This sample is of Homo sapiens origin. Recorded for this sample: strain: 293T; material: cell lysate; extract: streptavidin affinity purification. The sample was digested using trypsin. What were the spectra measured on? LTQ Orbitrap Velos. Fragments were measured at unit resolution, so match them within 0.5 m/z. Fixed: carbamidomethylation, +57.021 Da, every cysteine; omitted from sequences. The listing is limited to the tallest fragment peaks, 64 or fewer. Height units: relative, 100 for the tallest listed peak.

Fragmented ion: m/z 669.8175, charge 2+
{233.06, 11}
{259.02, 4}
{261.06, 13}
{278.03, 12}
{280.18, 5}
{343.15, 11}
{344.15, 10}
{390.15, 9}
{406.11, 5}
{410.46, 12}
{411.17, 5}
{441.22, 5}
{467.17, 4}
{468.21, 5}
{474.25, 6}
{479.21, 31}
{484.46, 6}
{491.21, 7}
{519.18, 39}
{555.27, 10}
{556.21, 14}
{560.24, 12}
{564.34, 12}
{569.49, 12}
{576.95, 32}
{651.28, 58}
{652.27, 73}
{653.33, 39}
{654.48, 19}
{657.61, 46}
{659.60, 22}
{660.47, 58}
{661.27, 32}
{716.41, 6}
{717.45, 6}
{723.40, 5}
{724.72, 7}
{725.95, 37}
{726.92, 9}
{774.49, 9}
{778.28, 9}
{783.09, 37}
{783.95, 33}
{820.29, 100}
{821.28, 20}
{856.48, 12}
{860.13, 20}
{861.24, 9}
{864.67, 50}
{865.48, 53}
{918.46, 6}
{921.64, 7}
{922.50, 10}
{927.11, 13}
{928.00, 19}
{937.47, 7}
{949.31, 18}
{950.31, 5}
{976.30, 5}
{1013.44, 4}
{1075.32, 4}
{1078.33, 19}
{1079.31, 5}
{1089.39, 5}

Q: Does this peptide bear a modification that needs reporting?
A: Yes, this peptide has a heavy SILAC label on R11.

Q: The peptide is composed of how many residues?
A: 11 residues.

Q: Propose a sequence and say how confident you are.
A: LFEEPEDPSNR(+6.02) (confidence 98%)

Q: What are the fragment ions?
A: a2 at 233.06; b2 at 261.06; y2-NH3 at 278.03; b3 at 390.15; y4 at 479.21; a4 at 491.21; b4 at 519.18; prec-H2O²⁺ at 660.47; y7 at 820.29; y7 M+1 at 821.28; b7 at 860.13; b7 M+1 at 861.24; y8 at 949.31; y8 M+1 at 950.31; y9 at 1078.33; y9 M+1 at 1079.31

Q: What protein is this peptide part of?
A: Serine/threonine-protein phosphatase 2A 55 kDa regulatory subunit B gamma isoform (PPP2R2C, Q9Y2T4), residues 264 to 274; it is shared, with other genes numbering 1.